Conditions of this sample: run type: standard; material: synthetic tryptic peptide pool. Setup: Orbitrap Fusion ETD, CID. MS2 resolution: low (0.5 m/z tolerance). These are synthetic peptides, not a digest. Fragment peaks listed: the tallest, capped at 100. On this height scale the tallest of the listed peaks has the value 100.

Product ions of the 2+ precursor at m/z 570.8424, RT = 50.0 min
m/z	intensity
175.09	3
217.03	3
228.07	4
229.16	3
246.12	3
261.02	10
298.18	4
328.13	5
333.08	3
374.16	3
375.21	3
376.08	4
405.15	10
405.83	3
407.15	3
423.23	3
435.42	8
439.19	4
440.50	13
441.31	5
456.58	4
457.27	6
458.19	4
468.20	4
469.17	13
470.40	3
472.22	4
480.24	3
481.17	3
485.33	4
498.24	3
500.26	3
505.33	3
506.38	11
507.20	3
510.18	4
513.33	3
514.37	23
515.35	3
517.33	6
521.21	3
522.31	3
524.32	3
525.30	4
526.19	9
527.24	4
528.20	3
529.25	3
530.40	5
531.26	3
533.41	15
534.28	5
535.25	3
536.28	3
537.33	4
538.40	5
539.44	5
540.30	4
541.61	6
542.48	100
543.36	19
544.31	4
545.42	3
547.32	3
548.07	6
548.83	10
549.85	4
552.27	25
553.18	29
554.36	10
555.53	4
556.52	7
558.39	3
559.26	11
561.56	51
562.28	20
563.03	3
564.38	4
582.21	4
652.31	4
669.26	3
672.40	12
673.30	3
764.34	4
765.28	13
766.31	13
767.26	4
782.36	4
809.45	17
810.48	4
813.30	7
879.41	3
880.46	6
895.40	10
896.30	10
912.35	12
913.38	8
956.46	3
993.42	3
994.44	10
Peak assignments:
246.12,y2 +VK
472.22,y4 +IL
559.26,y5 +S
672.40,y6 +L
809.45,y7 +H
405.15,y7^2
880.46,y8 +A
514.37,y9^2 +F
261.02,b2 +[Acetyl]-AF
469.17,b4 +AH
582.21,b5 +L
669.26,b6 +S
782.36,b7 +I
895.40,b8 +L
994.44,b9 +V
228.07,y2-18
764.34,b7-18
561.56,p-18^2
673.30,y6+i
810.48,y7+i
Likeliest peptide: [Acetyl]-AFAHLSILVK - probable
Monoisotopic mass: 1139.6703 Da
Precursor error: -0.0 ppm
Backbone bonds with an ion: 9 of 9
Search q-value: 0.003
Precursor neutral mass: 1139.670 Da